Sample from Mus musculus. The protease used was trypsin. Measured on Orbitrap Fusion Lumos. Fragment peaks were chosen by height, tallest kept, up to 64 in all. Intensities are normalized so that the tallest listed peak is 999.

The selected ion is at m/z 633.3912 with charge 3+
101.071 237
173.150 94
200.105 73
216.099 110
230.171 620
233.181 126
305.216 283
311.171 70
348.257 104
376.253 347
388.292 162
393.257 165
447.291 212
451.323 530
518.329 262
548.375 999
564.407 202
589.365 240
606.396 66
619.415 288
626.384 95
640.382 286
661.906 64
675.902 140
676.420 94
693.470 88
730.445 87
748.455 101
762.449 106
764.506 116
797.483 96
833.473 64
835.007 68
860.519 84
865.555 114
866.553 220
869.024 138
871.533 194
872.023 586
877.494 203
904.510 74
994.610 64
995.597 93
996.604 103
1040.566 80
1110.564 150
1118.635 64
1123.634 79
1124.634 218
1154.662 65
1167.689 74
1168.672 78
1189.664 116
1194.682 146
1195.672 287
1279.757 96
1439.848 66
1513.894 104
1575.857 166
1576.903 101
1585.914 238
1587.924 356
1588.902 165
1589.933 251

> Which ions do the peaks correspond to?
451.32 (y1), 548.38 (y2), 619.42 (y3), 748.46 (y4), 877.49 (y5), 376.25 (b1), 447.29 (b2), 518.33 (b3), 589.37 (b4), 1279.76 (b7), 640.38 (b7(2+)), 675.90 (b8(2+)), 730.45 (y4-18), 348.26 (a1), 305.22 (cleaved tag)

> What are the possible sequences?
[TMTpro]-AAAAK[TMTpro]EEAPK[TMTpro] (confidence 99%)

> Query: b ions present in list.
b1, b2, b3, b4, b7 and b8.

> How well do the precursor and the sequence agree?
Using the theoretical m/z of 633.3891, one obtains an error of +3.3 ppm.